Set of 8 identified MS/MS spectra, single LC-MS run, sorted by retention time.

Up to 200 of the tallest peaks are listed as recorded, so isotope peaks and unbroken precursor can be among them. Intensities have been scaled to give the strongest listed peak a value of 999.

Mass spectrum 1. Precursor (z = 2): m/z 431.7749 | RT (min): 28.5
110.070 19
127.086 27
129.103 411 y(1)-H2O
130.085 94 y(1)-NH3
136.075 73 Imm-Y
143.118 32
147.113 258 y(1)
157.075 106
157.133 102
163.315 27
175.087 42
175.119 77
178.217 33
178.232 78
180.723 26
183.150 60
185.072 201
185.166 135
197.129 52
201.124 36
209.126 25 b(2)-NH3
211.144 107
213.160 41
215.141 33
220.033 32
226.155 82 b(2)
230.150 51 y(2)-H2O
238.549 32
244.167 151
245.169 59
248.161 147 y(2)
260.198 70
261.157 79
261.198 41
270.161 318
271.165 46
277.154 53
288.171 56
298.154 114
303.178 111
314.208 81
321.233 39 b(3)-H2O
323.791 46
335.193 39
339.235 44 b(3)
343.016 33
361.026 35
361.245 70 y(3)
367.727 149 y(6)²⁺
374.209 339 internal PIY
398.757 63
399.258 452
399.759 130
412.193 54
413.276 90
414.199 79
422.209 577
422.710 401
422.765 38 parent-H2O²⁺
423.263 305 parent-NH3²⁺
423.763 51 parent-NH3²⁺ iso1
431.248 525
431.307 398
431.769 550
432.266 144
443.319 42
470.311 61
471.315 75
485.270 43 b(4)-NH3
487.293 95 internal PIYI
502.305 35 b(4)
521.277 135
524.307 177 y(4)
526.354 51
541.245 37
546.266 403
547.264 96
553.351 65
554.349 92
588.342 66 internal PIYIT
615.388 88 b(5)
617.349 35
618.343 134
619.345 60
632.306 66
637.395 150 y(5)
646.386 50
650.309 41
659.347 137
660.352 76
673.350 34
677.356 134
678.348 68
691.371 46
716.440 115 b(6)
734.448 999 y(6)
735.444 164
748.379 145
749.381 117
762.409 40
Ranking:
1. KPIYITK	firm
Precursor error: +3.3 ppm; Matched intensity: 32%; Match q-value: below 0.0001

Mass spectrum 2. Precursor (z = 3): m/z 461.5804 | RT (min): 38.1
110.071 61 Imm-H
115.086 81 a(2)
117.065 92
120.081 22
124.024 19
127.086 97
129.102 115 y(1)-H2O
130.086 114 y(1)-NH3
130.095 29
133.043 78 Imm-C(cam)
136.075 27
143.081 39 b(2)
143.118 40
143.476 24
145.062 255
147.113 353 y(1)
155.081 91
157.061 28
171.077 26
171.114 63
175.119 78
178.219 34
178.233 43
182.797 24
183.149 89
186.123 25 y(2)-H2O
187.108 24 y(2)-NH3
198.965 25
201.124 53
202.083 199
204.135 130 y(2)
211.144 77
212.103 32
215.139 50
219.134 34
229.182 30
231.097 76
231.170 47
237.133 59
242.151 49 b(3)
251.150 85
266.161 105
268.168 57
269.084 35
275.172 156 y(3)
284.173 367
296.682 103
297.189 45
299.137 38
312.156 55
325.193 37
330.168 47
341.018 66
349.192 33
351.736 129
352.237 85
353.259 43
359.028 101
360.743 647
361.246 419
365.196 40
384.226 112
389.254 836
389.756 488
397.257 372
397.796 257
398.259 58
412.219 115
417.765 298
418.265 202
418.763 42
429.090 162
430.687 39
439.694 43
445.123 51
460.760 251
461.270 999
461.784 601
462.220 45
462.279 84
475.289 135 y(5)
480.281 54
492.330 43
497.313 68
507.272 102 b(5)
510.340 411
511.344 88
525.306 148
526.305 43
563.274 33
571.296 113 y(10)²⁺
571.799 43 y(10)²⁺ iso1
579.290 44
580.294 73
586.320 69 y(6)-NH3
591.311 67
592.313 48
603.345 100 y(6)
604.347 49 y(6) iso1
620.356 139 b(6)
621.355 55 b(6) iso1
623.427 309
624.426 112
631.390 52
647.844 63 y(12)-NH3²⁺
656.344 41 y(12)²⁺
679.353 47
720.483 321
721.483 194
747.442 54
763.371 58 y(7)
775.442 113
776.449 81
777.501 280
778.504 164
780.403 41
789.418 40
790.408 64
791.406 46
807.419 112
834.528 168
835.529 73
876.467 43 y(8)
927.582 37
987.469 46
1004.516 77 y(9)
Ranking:
1. AAVHQLC[+57.0215]QSLAGK	firm
Precursor error: +4.2 ppm; Matched intensity: 15%; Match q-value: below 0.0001

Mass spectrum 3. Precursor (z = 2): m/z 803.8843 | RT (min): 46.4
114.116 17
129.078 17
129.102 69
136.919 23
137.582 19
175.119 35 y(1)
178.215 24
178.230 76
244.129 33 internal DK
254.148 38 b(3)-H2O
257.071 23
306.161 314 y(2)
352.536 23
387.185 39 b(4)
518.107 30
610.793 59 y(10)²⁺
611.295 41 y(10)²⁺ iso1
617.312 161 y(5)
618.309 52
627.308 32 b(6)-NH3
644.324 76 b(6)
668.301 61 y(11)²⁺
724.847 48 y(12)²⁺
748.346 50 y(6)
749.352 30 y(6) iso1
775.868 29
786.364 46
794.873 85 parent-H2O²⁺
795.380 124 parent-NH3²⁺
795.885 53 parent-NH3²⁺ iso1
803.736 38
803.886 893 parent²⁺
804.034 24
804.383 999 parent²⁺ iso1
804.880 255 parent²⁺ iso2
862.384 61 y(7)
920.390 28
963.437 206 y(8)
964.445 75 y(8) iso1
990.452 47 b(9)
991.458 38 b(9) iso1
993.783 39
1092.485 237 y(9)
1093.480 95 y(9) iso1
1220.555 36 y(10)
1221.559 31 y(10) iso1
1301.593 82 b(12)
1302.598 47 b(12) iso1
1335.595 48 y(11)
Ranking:
1. GTLDKETNMPVDMR	firm
Precursor error: +3.1 ppm; Matched intensity: 88%; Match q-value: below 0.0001

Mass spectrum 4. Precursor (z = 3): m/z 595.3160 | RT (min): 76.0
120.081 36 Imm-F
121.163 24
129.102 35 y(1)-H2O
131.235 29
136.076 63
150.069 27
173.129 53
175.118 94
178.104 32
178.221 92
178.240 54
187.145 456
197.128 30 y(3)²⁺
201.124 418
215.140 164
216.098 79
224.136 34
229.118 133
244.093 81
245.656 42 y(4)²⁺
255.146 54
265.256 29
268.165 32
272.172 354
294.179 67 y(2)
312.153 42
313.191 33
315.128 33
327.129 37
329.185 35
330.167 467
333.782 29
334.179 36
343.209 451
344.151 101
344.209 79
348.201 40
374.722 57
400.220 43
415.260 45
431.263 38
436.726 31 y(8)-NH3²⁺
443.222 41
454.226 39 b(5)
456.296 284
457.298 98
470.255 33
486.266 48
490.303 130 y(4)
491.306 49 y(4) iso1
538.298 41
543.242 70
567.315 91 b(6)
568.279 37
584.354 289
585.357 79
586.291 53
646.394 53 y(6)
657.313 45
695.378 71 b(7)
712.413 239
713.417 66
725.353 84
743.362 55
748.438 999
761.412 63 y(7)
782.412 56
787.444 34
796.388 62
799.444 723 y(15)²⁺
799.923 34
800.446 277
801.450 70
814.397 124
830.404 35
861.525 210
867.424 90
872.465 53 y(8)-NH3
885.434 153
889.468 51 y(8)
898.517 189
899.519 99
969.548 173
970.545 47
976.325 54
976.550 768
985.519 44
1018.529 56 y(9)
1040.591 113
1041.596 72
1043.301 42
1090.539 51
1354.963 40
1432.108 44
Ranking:
1. ADPLGLQAEQDGVPVFK	firm
Precursor error: +6.1 ppm; Matched intensity: 15%; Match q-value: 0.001
Probably mixed in: DLDQASLAAVSQQLAPR (3+, m/z 594.99): y(1) 175.12, b(2) 229.12, y(2) 272.17, y(3) 343.21, y(4) 456.30, b(5) 543.24, y(5) 584.35, y(6) 712.41, b(7) 743.36, b(8) 814.40, b(9) 885.43, y(8) 898.52, y(9) 969.55, y(10) 1040.59

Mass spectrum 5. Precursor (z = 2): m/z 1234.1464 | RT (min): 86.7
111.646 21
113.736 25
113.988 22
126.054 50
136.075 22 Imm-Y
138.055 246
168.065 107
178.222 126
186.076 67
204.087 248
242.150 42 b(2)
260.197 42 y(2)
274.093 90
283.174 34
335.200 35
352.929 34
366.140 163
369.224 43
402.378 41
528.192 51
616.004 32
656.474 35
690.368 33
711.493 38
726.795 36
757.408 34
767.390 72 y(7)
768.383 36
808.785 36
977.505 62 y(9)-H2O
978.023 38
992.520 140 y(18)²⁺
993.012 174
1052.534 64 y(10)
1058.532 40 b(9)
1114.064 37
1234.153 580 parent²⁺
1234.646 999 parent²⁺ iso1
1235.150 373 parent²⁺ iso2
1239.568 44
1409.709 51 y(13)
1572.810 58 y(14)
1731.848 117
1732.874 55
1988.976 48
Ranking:
1. LQLEPGKEYLIMGLDGATYDLK	good
Precursor error: +2.7 ppm; Matched intensity: 54%; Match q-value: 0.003

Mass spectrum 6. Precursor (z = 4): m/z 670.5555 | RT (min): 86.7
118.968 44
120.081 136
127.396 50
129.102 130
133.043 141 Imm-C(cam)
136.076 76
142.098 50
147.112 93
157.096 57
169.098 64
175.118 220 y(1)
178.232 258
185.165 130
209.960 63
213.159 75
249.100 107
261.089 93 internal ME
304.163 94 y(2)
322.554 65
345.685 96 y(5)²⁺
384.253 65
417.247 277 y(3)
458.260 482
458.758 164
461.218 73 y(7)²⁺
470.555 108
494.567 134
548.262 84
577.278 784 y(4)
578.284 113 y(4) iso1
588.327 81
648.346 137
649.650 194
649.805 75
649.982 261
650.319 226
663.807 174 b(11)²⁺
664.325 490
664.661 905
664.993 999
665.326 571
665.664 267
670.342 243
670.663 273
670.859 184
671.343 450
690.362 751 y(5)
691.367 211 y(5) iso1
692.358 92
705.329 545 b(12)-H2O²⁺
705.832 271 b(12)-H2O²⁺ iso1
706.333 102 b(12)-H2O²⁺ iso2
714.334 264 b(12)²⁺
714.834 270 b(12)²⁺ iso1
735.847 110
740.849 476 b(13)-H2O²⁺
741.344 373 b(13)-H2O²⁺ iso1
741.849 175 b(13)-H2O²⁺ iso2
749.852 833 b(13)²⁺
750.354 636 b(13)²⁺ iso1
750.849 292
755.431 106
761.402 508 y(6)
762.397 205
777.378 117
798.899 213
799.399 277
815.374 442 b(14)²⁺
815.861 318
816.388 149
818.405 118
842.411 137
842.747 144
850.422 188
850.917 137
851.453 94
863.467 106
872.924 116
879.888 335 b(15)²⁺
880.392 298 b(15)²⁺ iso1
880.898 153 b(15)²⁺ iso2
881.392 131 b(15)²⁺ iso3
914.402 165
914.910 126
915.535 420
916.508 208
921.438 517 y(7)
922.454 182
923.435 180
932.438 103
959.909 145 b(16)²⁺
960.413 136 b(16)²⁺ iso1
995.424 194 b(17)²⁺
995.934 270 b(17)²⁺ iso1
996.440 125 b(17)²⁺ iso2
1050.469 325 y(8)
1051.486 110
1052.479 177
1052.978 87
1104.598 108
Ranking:
1. KPDRDDWENGLTAMEC[+57.0215]ALC[+57.0215]LER	firm
Precursor error: +1.6 ppm; Matched intensity: 46%; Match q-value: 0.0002

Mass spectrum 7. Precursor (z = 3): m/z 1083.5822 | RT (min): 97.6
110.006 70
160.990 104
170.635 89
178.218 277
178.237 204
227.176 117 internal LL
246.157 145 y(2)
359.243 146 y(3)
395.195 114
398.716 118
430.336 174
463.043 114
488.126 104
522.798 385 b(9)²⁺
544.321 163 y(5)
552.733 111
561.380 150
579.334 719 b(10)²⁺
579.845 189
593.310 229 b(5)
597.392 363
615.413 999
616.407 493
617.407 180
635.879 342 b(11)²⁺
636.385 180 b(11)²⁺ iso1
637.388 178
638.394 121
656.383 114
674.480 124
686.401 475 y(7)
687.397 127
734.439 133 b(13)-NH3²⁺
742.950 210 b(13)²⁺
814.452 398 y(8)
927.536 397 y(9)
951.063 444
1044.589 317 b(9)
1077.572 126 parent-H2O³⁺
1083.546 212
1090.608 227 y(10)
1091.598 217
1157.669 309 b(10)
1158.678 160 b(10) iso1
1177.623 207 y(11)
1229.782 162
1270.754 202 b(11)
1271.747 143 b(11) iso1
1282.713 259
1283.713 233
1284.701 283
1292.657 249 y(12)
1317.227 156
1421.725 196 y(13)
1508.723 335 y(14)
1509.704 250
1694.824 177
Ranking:
1. IQDHVPQLLLLLTAGQSEDSYLQAANALAR	firm
Precursor error: +1.4 ppm; Matched intensity: 49%; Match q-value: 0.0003

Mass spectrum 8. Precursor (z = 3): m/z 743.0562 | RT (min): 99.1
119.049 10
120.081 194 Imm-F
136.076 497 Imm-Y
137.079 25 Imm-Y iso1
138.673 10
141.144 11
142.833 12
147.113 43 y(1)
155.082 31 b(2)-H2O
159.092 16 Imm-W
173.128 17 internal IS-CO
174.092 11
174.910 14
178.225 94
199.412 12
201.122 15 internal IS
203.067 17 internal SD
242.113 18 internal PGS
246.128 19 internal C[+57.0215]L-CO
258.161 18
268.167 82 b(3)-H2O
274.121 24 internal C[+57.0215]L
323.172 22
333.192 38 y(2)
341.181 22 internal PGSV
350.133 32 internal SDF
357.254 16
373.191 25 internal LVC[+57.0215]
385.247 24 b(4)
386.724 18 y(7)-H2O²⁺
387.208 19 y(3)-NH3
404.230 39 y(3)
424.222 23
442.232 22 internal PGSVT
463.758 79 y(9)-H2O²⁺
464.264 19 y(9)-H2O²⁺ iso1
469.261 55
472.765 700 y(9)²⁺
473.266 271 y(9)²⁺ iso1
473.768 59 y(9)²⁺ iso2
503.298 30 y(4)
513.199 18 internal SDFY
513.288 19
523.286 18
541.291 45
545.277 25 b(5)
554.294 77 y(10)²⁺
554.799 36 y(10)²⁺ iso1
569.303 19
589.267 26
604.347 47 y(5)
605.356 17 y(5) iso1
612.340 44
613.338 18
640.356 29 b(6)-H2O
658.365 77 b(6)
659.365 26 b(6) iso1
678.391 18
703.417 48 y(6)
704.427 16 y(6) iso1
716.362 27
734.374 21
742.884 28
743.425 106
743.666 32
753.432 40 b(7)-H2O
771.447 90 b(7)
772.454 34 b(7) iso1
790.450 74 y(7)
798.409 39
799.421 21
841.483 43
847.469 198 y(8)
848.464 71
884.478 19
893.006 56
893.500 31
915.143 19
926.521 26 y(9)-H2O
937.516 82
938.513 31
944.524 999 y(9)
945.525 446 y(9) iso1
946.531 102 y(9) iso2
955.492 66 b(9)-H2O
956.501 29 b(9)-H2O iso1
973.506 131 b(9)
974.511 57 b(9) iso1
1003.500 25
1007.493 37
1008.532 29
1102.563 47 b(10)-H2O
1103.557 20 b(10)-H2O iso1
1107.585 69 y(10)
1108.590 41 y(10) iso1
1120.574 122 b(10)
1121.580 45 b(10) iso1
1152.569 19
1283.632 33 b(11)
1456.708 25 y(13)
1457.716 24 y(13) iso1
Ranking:
1. ATLVC[+57.0215]LISDFYPGSVTVAWK	firm
Precursor error: +3.3 ppm; Matched intensity: 82%; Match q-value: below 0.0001

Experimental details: Proteolysis: trypsin. Spectra were acquired by HCD fragmentation; the instrument was Orbitrap Fusion Lumos.